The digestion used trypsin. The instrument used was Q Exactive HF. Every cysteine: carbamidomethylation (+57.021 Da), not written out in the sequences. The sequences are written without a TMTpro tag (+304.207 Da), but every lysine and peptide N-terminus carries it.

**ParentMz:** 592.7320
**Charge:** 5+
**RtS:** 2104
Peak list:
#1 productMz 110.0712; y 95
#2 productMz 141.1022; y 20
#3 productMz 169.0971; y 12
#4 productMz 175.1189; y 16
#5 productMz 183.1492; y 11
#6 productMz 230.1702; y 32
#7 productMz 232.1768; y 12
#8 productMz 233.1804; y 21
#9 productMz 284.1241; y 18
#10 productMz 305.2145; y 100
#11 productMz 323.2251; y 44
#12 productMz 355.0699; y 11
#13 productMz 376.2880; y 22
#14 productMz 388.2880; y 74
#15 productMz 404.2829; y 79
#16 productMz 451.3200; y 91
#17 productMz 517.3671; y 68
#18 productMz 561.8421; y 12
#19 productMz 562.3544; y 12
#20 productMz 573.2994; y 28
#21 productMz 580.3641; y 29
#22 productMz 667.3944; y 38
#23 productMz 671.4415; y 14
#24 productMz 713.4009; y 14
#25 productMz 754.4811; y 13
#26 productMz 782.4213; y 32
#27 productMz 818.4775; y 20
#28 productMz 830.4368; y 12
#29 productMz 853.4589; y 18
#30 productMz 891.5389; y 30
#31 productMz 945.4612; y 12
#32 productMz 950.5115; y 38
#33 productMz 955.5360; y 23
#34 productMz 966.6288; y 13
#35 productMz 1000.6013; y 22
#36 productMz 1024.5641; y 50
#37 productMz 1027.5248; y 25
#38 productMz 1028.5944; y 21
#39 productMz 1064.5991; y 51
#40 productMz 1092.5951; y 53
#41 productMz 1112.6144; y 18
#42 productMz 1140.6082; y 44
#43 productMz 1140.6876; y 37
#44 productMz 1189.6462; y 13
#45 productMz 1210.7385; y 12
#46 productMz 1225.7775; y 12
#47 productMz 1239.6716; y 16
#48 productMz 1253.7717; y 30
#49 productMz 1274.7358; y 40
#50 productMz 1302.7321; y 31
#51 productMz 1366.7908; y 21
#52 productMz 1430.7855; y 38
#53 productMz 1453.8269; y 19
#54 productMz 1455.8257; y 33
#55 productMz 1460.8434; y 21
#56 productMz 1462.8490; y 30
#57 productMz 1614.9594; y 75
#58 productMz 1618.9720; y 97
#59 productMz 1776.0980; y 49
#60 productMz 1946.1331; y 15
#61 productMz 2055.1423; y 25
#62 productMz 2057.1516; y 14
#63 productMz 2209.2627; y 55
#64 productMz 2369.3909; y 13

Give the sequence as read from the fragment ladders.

Neutral mass 2958.624 Da (precursor m/z 592.7320, 5+).

The y-ion series, read from the C-terminus, with a start of 19.018 (water plus a proton):
y1 451.3200: +432.3022 = K(+304.21)
y2 580.3641: +129.0441 = E
y3 667.3944: +87.0303 = S
y4 782.4213: +115.0269 = D
y5 853.4589: +71.0376 = A
y6 950.5115: +97.0526 = P
From the last y ion to the intact peptide (MH+): 2009.12 = an unread stretch

b ions in order from the N-terminus, measured from a proton (1.007):
b1 404.2829: +403.2756 = V with the terminal +304.21
b2 517.3671: +113.0842 = L/I
b4 671.4415: +154.0744 = a gap that could be G + P
b5 818.4775: +147.0360 = M(+15.99)
b6 955.5360: +137.0585 = H
b7 1092.5951: +137.0591 = H
b8 1189.6462: +97.0511 = P
b9 1302.7321: +113.0859 = L/I
b10 1430.7855: +128.0534 = Q

Across the two ladders, b 1430.7855 to the complement of y 950.5115: 579.34 = a gap that could be K(+304.21) + M(+15.99)

The steps fix VL{154.0744}M[+15.9949]HHPLQ{579.34}PADSEK, where a mass stands for residues that they leave open. L is written for L/I.

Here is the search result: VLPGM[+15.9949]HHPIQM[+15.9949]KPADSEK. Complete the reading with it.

Gap 154.0744 -> PG (154.074)
Gap 579.34 -> M[+15.9949]K[+304.2071] (579.338)
Peptide mass: 2958.624 Da (calculated).

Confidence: near certain
Interpreted peaks: imm(H) (110.07), PAD internal (284.12), tag ion (305.21), a1 (376.29), b1 (404.28), y1 (451.32), b2 (517.37), y2-H2O (562.35), y2 (580.36), y3 (667.39), b4 (671.44), b5-CH4SO (754.48), y4 (782.42), b5 (818.48), y5 (853.46), b6-CH4SO (891.54), y6 (950.51), b6 (955.54), b7-CH4SO (1028.59), a7 (1064.60), b7 (1092.60), b8 (1189.65), a9 (1274.74), b9 (1302.73), b10-CH4SO (1366.79), b10 (1430.79), b12-CH4SO (1946.13)